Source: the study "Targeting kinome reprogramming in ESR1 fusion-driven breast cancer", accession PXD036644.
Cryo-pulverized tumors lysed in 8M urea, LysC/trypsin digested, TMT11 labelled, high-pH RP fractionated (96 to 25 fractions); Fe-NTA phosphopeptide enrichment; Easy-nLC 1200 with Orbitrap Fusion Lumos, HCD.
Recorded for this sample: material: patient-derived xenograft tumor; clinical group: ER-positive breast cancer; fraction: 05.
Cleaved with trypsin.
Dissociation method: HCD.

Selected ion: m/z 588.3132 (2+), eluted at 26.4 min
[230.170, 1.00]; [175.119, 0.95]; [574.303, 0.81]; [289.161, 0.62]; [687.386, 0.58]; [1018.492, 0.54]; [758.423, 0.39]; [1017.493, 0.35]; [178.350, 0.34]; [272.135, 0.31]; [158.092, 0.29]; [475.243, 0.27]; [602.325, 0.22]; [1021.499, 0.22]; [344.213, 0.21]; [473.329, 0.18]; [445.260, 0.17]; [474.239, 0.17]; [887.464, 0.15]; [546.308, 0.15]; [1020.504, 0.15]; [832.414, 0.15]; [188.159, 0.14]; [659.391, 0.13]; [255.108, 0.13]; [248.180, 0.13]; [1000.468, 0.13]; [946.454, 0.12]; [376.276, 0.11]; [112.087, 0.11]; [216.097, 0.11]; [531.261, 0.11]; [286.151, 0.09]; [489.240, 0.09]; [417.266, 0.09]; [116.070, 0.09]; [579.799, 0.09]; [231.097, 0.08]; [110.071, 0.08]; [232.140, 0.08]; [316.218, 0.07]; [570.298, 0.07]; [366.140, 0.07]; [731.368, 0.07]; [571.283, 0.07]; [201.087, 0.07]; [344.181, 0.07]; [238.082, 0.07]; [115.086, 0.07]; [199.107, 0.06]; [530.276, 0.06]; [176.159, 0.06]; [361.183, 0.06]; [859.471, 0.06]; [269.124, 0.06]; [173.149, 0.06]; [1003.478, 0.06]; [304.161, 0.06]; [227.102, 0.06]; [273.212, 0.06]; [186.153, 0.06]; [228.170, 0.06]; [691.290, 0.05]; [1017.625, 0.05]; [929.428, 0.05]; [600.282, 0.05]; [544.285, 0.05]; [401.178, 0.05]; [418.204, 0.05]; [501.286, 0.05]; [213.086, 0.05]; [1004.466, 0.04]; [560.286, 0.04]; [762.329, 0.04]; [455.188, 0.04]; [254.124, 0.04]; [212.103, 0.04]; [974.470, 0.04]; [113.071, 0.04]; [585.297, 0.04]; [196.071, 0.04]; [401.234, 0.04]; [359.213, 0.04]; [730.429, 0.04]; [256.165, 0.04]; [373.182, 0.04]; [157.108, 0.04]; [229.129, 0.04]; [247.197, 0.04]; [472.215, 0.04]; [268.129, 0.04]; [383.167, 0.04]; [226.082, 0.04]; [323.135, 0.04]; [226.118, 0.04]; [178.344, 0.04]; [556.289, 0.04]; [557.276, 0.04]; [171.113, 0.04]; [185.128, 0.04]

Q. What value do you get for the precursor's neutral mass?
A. Taking the proton mass 1.00728 off the m/z and then multiplying by 2 gives 1174.612 Da.

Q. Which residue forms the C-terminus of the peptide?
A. R, arginine.

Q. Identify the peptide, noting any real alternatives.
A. [+229.1629]-NTELAENR, confident, 99%

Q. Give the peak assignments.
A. 230.170 -> whole tag; 175.119 -> y1; 574.303 -> b3; 289.161 -> y2; 687.386 -> b4; 758.423 -> b5; 272.135 -> y2-NH3; 158.092 -> y1-NH3; 602.325 -> y5; 344.213 -> b1; 445.260 -> b2; 887.464 -> b6; 546.308 -> a3; 832.414 -> y7; 659.391 -> a4; 112.087 -> immonium R-NH3; 489.240 -> y4; 417.266 -> a2; 579.799 -> prec-NH3 2+; 231.097 -> int TE; 316.218 -> a1; 731.368 -> y6; 201.087 -> int AE; 344.181 -> int TEL; 859.471 -> a6; 401.178 -> y3-NH3; 418.204 -> y3; 213.086 -> int TE-H2O; 585.297 -> y5-NH3; 730.429 -> a5; 157.108 -> y1-H2O; 472.215 -> y4-NH3; 556.289 -> b3-H2O; 557.276 -> b3-NH3; 185.128 -> int LA

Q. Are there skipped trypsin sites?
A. Zero missed sites.

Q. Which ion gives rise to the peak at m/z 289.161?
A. At m/z 289.161: y2, corresponding to the last 2 residues (NR), charge 1+.